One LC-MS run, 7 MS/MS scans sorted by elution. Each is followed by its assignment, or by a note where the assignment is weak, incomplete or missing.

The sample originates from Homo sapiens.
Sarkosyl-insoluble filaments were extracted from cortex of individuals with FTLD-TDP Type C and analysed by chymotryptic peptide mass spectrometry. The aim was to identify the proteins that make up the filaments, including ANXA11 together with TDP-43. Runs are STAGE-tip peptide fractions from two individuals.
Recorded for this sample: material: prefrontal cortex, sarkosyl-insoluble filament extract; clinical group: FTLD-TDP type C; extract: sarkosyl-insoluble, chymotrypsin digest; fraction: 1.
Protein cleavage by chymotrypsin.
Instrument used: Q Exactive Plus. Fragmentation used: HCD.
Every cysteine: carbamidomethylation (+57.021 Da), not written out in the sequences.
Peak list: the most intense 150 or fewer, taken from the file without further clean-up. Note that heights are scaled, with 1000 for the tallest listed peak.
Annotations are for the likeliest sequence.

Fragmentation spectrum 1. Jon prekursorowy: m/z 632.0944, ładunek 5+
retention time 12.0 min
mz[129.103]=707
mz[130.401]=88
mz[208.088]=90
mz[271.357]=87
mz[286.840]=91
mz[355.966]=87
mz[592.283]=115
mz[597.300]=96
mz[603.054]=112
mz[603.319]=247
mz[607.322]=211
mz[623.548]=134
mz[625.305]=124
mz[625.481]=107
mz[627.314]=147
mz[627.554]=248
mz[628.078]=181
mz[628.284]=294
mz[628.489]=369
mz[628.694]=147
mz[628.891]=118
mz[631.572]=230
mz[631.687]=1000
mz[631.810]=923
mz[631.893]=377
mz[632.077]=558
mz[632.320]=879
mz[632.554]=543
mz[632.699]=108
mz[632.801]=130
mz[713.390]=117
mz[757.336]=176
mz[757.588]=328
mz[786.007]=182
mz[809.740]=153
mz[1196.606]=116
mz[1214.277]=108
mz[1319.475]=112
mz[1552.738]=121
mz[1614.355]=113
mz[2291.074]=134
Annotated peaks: none
Peptide: unidentified

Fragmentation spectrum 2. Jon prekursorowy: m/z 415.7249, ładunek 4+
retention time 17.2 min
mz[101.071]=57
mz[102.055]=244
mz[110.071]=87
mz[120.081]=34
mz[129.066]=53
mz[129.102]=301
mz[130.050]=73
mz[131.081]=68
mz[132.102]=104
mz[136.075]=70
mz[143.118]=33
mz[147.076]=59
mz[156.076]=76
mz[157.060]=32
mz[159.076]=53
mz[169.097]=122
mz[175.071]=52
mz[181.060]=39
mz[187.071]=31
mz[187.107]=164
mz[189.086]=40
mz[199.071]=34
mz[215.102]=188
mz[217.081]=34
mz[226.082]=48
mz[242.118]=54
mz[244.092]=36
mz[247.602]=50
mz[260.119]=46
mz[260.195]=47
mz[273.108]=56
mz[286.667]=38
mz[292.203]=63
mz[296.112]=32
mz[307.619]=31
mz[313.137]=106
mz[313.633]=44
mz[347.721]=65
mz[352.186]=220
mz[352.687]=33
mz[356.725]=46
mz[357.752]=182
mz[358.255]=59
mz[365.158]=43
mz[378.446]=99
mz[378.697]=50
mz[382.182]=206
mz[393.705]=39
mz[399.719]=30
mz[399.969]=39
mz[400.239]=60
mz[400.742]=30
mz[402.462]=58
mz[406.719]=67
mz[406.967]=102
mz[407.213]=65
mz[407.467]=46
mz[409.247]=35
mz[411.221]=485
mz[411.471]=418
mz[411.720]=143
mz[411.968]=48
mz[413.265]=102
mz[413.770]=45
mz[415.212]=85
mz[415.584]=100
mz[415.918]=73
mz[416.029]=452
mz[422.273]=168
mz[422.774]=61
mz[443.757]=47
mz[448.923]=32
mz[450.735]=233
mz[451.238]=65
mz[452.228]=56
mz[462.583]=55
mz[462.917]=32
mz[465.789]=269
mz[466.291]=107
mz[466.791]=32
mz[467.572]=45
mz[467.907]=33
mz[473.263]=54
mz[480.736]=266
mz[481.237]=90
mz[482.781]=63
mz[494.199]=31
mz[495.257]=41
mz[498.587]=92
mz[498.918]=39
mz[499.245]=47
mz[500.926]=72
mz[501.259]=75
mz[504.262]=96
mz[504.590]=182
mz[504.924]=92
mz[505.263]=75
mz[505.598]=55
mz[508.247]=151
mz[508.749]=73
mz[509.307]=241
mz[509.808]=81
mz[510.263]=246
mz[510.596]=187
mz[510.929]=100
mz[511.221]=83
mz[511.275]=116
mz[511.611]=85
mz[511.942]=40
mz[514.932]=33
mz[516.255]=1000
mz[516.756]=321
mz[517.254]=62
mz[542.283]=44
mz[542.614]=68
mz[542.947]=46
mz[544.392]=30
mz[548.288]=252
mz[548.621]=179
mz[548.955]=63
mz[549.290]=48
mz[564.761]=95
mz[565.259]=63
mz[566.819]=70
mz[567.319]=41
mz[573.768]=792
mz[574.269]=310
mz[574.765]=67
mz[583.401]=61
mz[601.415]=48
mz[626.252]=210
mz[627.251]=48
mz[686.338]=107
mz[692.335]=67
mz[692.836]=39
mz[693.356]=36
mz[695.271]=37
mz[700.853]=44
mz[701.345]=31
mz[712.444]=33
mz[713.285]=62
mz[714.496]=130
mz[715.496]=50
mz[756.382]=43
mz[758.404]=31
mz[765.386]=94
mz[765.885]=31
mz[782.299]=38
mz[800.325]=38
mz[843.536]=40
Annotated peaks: y1 +L at 132.102, y2 +K at 260.195, y4 +RK at 544.392, y6 +GI at 714.496, y6++ at 357.752, y7 +E at 843.536, y7++ at 422.273, y8++ +S at 465.789, y9++ +S at 509.307, y10++ +D at 566.819, y12+++ +RE at 473.263, y13+++ +N at 511.275, b12++ at 700.853, b12+++ at 467.572, b13+++ +K at 510.263, y7-H2O++ at 413.265, b2-NH3 at 226.082, b3-NH3 at 382.182, b4-NH3 at 511.221, b5-NH3 at 626.252, b5-H2O++ at 313.137, b5-NH3++ at 313.633, b6-NH3 at 713.285, b7-NH3 at 800.325, b12-NH3++ at 692.335, b13-NH3++ at 756.382, a1 at 101.071, parent-H2O++++ at 411.221, parent-NH3++++ at 411.471, imm. E at 102.055, y6++ isotope at 358.255, parent-NH3++++ isotope at 411.720, parent-NH3++++ 2nd isotope at 411.968, y7-H2O++ isotope at 413.770, y7++ isotope at 422.774, y8++ isotope at 466.291, y8++ 2nd isotope at 466.791, b12+++ isotope at 467.907, y9++ isotope at 509.808, b13+++ isotope at 510.596, b13+++ 2nd isotope at 510.929, y13+++ isotope at 511.611, y13+++ 2nd isotope at 511.942, y10++ isotope at 567.319, b5-NH3 isotope at 627.251, b12-NH3++ isotope at 692.836, y6 isotope at 715.496
Peptide: QNREDSSEGIRKKL
How sure: firm
Not ruled out: none
Mods: none | Mass error: +0.3 ppm | Share of listed intensity explained: 34% | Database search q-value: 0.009

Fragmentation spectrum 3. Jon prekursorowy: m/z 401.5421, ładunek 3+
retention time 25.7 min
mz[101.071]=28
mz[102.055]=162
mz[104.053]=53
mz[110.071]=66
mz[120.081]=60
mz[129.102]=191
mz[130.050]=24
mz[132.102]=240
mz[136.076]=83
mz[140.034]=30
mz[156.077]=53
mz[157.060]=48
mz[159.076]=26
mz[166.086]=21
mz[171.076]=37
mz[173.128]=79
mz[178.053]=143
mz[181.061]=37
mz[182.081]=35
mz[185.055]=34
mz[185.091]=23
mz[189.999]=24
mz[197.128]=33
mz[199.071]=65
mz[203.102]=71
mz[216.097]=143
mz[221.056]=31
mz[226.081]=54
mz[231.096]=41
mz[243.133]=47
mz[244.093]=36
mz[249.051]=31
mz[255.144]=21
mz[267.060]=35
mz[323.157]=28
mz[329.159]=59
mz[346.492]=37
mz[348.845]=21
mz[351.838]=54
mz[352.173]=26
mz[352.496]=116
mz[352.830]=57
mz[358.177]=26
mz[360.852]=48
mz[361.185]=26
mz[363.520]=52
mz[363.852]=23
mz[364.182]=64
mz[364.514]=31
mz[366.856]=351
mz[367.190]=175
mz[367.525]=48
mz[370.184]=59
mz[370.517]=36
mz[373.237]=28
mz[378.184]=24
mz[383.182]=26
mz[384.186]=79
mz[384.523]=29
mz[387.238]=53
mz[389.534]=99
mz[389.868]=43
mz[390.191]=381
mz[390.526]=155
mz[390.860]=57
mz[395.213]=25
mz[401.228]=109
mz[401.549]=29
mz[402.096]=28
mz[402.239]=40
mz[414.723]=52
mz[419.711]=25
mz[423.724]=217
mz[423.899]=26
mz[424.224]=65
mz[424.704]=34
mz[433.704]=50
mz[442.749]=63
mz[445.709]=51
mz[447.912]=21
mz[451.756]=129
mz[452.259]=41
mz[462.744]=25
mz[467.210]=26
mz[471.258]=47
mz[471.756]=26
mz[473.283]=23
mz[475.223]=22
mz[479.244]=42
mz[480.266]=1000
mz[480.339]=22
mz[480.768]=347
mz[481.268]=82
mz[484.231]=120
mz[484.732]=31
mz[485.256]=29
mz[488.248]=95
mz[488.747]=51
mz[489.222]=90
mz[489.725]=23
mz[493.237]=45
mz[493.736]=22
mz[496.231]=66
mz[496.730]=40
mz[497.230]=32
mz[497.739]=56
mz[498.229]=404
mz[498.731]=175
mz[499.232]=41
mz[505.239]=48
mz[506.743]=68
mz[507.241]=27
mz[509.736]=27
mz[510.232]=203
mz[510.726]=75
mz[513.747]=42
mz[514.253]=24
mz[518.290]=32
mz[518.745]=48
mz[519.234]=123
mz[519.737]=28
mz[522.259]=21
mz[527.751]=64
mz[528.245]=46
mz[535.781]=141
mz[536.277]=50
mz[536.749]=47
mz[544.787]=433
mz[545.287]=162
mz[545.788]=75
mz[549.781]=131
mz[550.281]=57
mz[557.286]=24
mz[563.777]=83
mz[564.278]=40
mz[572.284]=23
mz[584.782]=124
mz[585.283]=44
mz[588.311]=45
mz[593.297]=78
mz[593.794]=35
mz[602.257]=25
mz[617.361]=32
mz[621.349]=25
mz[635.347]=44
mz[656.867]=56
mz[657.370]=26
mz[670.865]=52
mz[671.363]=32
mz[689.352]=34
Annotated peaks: y1 +L at 132.102, y4 +RTE at 518.290, y5 +V at 617.361, y6++ +R at 387.238, y7++ +E at 451.756, y8++ +G at 480.266, y9++ +E at 544.787, b2 +NE at 244.093, y2-H2O at 243.133, y7-H2O++ at 442.749, y8-H2O++ at 471.258, y9-H2O++ at 535.781, b2-H2O at 226.081, b9-NH3++ at 527.751, a2 at 216.097, imm. E at 102.055, y7++ isotope at 452.259, y8-H2O++ isotope at 471.756, y8++ isotope at 480.768, y8++ 2nd isotope at 481.268, y9-H2O++ isotope at 536.277, y9++ isotope at 545.287, y9++ 2nd isotope at 545.788
Peptide: NEGERVRTEL
How sure: firm
Not ruled out: none
Mods: none | Mass error: -0.5 ppm | Share of listed intensity explained: 31% | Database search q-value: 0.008

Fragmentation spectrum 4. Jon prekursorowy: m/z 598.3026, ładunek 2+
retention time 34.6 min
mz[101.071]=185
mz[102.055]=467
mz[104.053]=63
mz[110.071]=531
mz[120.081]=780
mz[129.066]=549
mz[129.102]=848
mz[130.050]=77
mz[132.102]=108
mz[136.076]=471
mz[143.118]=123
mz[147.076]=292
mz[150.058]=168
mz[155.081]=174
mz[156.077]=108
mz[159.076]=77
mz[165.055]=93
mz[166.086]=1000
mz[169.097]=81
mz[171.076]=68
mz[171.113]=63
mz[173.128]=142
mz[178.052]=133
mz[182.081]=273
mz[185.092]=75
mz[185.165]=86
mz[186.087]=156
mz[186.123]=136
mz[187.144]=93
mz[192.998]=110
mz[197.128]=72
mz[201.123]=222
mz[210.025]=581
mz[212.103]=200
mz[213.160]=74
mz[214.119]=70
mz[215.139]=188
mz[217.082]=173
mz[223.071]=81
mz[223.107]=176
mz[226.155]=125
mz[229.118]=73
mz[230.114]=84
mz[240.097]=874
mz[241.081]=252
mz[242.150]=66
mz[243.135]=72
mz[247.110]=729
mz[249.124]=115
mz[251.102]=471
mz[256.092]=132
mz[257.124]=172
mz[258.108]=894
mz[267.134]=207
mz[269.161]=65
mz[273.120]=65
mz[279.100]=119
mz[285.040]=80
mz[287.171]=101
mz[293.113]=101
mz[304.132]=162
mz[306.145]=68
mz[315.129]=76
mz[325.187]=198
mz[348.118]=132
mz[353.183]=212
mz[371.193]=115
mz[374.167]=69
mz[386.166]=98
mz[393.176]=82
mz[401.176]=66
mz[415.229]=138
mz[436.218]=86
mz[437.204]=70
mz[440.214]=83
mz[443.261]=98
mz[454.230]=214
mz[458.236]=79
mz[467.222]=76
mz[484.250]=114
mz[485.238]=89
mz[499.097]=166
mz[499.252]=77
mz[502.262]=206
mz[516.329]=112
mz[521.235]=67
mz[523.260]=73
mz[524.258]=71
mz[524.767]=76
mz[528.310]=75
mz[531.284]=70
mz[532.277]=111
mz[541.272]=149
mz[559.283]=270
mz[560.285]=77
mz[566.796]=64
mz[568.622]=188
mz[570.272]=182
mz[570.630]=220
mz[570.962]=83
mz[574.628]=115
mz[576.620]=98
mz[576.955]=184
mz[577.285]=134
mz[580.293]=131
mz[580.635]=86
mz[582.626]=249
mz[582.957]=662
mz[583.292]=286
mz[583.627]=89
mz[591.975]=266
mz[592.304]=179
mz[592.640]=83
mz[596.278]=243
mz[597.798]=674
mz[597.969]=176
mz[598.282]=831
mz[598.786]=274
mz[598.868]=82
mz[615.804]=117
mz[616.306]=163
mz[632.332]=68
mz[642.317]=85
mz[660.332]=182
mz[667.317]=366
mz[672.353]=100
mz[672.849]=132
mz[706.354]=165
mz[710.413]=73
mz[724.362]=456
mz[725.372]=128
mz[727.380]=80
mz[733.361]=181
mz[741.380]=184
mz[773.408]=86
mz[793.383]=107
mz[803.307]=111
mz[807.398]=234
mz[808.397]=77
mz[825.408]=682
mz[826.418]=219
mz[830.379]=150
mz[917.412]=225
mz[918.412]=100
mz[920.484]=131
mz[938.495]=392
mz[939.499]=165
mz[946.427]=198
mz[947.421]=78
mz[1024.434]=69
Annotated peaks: none
Peptide: unassigned

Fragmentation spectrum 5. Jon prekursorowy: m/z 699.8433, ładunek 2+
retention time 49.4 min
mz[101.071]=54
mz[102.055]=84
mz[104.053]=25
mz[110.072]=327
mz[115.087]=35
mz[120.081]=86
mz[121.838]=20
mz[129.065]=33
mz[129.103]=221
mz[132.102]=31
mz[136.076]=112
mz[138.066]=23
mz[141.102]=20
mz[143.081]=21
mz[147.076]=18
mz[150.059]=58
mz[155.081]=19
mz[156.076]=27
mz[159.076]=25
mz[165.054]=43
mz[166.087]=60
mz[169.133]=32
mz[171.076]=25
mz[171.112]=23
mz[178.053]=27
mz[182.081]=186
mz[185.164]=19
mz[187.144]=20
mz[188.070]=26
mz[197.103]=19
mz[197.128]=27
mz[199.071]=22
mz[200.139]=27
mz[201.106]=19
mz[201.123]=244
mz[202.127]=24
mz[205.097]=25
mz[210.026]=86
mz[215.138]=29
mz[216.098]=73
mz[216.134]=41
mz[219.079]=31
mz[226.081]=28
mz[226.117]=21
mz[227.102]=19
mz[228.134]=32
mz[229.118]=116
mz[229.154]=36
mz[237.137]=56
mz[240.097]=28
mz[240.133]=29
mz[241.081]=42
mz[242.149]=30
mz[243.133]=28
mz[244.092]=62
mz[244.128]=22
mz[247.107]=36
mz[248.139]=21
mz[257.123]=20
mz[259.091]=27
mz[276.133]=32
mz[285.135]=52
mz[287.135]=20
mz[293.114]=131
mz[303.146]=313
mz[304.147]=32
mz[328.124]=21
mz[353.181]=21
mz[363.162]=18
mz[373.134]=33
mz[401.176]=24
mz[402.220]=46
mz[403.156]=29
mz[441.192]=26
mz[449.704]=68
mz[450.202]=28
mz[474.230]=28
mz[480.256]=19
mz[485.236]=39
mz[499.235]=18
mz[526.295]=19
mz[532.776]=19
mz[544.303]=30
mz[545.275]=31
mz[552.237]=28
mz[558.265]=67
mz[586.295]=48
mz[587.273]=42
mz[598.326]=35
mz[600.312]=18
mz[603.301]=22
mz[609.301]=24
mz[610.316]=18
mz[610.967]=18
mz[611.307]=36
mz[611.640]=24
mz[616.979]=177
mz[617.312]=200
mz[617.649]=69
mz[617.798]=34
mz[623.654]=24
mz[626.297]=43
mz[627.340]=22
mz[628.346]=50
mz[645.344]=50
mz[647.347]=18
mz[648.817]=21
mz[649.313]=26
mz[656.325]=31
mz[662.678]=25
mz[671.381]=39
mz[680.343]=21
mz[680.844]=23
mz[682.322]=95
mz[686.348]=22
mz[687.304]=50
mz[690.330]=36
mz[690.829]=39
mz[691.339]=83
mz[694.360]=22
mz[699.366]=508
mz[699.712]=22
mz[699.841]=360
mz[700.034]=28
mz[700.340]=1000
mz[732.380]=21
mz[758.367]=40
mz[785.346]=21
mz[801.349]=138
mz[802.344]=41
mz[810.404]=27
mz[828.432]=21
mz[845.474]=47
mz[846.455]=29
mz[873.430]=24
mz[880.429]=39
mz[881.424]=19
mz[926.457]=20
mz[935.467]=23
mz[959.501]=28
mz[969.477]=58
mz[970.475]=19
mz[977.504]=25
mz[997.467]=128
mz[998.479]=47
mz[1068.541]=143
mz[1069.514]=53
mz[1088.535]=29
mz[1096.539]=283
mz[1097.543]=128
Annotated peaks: y1 +Y at 182.081, y9 at 1096.539, y11++ +NS at 649.313, b2 +TN at 216.098, b5 +SKL at 544.303, b6 +T at 645.344, b7 +S at 732.380, b8 +L at 845.474, b9 +N at 959.501, b9++ at 480.256, b10 +E at 1088.535, b11++ +E at 609.301, y2-H2O at 293.114, b2-NH3 at 199.071, b5-H2O at 526.295, b6-H2O at 627.340, b8-NH3 at 828.432, parent-H2O++ at 690.829, parent-NH3++ at 691.339, parent++ at 699.841, imm. E at 102.055, imm. Y at 136.076, y9 isotope at 1097.543
Peptide: TNSKLTSLNEEY
How sure: good
Not ruled out: none
Mods: none | Mass error: +3.3 ppm | Share of listed intensity explained: 20% | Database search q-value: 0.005

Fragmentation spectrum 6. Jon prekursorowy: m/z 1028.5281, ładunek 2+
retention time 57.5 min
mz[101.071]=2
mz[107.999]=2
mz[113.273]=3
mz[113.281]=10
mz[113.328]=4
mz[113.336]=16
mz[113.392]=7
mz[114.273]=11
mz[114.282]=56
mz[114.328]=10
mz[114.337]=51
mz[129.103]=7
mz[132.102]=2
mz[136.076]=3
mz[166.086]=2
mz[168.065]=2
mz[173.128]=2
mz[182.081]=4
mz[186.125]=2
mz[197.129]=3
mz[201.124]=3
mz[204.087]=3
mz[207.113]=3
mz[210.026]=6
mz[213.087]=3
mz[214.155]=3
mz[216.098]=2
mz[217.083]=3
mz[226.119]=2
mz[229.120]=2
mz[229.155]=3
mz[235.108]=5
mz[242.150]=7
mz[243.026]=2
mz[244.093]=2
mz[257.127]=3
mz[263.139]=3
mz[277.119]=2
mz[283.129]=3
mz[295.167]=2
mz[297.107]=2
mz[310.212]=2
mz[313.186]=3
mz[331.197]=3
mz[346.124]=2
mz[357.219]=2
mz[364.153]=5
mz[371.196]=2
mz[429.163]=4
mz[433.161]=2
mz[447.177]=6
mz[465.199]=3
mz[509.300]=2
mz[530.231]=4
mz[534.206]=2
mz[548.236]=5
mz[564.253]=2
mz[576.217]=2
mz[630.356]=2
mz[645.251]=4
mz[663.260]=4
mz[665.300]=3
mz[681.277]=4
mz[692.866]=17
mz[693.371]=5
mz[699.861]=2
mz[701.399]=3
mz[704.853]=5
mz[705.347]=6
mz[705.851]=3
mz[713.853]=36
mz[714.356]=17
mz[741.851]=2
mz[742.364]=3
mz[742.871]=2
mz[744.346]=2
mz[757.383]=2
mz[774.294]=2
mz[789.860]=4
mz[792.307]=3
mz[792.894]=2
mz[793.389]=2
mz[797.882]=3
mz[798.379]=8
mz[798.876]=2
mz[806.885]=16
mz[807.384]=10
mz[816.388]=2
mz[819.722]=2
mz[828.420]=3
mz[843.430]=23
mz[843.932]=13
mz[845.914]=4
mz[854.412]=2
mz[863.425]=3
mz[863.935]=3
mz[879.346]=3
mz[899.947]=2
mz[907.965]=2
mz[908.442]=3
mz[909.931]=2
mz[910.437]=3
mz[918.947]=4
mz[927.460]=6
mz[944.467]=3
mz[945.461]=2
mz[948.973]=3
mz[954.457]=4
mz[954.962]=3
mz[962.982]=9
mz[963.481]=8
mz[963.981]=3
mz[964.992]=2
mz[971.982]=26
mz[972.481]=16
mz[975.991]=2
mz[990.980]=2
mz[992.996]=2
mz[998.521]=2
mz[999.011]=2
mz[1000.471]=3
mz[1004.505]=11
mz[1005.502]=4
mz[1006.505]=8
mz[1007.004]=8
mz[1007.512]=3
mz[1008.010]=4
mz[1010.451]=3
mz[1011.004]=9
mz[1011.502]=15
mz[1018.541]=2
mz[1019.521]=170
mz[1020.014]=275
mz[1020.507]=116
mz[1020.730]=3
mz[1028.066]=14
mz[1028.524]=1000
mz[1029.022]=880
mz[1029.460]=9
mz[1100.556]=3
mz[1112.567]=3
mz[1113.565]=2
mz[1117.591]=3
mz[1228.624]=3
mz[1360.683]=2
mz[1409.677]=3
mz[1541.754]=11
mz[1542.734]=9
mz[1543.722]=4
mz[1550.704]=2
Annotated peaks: y1 +L at 132.102, y3 +QA at 331.197, y10 at 944.467, y11 +R at 1100.556, y12 +Q at 1228.624, y13++ +R at 692.866, y14++ +E at 757.383, y16++ +AT at 843.430, b2 +QL at 242.150, b3 +E at 371.196, b7 at 828.420, b13++ at 713.853, b14++ +G at 742.364, b15++ +E at 806.885, b16++ +L at 863.425, b17++ +Q at 927.460, b18++ +A at 962.982, y3-H2O at 313.186, b13-NH3 at 1409.677, b13-H2O++ at 704.853, b13-NH3++ at 705.347, b15-H2O++ at 797.882, b15-NH3++ at 798.379, b17-NH3++ at 918.947, b18-NH3++ at 954.457, a1 at 101.071, a2 at 214.155, parent-H2O++ at 1019.521, parent-NH3++ at 1020.014, parent++ at 1028.524, y13++ isotope at 693.371, b13-NH3++ isotope at 705.851, b13++ isotope at 714.356, b14++ isotope at 742.871, b15-NH3++ isotope at 798.876, b15++ isotope at 807.384, y16++ isotope at 843.932, b18-NH3++ isotope at 954.962, b18++ isotope at 963.481, b18++ 2nd isotope at 963.981, parent-NH3++ isotope at 1020.507, parent++ isotope at 1029.022
Peptide: QLEATERQRGGAEGELQAL
How sure: firm
Not ruled out: none
Mods: none | Mass error: +3.5 ppm | Share of listed intensity explained: 83% | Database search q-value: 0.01

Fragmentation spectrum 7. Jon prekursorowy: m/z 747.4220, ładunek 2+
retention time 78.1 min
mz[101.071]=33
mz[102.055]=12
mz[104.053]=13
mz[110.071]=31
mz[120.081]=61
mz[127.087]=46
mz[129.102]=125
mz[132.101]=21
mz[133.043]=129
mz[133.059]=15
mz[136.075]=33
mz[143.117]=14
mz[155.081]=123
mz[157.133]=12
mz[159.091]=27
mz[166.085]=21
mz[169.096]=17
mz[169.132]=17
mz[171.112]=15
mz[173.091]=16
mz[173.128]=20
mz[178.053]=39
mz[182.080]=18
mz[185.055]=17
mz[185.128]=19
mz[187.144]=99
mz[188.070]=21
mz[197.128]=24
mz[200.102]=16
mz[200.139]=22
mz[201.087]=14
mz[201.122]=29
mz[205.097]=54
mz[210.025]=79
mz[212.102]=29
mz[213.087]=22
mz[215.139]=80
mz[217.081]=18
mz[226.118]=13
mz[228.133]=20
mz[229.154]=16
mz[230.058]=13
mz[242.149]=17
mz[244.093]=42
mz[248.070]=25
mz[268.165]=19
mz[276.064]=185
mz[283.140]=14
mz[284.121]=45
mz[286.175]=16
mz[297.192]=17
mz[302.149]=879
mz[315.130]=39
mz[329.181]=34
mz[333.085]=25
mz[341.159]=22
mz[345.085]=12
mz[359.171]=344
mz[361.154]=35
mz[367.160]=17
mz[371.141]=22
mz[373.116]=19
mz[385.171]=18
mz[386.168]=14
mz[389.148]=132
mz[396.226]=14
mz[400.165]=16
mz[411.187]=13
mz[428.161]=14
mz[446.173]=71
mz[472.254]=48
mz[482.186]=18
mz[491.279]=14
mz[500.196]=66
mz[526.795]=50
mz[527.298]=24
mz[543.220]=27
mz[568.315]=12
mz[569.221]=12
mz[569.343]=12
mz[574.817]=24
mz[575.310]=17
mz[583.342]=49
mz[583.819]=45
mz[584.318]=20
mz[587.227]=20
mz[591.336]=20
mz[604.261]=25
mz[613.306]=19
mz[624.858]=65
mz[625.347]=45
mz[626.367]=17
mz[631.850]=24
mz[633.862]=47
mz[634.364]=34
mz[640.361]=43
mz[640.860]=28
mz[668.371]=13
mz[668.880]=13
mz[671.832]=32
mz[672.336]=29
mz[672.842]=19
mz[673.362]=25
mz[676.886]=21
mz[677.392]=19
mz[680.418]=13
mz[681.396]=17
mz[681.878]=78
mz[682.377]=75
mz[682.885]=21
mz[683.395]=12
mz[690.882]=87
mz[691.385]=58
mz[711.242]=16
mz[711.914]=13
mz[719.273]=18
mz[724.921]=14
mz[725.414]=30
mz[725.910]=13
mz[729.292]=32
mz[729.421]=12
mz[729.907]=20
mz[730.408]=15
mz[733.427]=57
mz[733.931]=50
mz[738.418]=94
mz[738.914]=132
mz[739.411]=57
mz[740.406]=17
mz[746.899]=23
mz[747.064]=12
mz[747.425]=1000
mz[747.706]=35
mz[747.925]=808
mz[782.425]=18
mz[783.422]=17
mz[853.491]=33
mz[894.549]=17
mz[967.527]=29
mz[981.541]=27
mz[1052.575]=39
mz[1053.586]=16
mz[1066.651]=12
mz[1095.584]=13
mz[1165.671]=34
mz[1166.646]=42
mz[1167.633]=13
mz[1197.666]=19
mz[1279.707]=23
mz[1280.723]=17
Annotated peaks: none
Peptide: no confident match